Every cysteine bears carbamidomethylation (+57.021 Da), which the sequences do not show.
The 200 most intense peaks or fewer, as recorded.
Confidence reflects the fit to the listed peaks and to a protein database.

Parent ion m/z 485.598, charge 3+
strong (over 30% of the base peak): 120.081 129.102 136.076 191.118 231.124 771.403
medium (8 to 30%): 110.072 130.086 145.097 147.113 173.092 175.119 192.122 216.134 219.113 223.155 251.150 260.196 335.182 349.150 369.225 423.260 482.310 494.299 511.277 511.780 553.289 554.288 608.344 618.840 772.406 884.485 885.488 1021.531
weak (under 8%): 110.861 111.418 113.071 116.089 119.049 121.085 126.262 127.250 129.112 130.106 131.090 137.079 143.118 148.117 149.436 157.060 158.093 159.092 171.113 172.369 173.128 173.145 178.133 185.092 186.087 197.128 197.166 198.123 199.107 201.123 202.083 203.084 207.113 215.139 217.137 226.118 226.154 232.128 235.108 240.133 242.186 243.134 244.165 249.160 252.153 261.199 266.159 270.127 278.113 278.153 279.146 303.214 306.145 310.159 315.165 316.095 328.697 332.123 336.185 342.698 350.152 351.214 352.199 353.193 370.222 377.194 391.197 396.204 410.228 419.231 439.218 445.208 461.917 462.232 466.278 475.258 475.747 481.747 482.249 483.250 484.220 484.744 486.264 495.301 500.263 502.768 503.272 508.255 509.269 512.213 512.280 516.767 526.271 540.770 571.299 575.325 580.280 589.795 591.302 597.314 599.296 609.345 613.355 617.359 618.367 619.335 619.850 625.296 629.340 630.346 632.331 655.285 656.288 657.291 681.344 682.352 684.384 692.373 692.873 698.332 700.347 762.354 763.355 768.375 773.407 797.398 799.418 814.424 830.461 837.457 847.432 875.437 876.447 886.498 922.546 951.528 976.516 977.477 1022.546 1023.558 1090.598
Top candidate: AFSKHIYNAYLK
Confidence: confident
Other candidates: none
Mods: none; Elemental formula: C70H103N17O17; Monoisotopic mass: 1453.7718 Da; Intensity explained: 71%; Backbone bonds with an ion: 11 of 11; Protein: Peroxisome proliferator-activated receptor delta (PPARD, Q03181); Residues: 177-188; Measured neutral mass: 1453.772 Da
Identified fragments:
- immonium H, 110.07
- immonium F, 120.08
- immonium F M+1, 121.09
- y1-H2O, 129.10
- y1-NH3, 130.09
- y1-H2O M+1, 130.11
- y1-NH3 M+1, 131.09
- immonium Y, 136.08
- immonium Y M+1, 137.08
- y1, 147.11
- y1 M+1, 148.12
- int(NA-CO), 158.09
- int(NA), 186.09
- a2, 191.12
- a2 M+1, 192.12
- int(SK-H2O), 198.12
- int(FS-CO), 207.11
- int(SK), 216.13
- int(SK) M+1, 217.14
- b2, 219.11
- int(HI-CO), 223.16
- int(FS), 235.11
- y2-H2O, 242.19
- int(HI), 251.15
- int(HI) M+1, 252.15
- y2, 260.20
- y2 M+1, 261.20
- int(KH), 266.16
- int(YN), 278.11
- a3, 278.15
- b3, 306.15
- int(SKH-H2O), 335.18
- int(SKH-H2O) M+1, 336.19
- b6 2+, 342.70
- int(YNA), 349.15
- int(YNA) M+1, 350.15
- int(SKH), 353.19
- int(IYN), 391.20
- y3, 423.26
- y11 3+, 461.92
- int(IYNA), 462.23
- int(SKHI), 466.28
- y4, 494.30
- y4 M+1, 495.30
- int(FSKH), 500.26
- y8-NH3 2+, 502.77
- y8-NH3 2+ M+1, 503.27
- b9-NH3 2+, 508.26
- y8 2+, 511.28
- y8 2+ M+1, 511.78
- int(YNAY), 512.21
- y8 2+ M+2, 512.28
- b9 2+, 516.77
- b5-H2O, 553.29
- b5-H2O M+1, 554.29
- b5, 571.30
- y9 2+, 575.33
- y5, 608.34
- y5 M+1, 609.35
- y10 2+, 618.84
- b6, 684.38
- y11 2+, 692.37
- y11 2+ M+1, 692.87
- y6, 771.40
- y6 M+1, 772.41
- y6 M+2, 773.41
- y7, 884.49
- y7 M+1, 885.49
- y7 M+2, 886.50

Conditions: The sample was taken from Homo sapiens. Protein cleavage by trypsin. Fragmentation was done with HCD.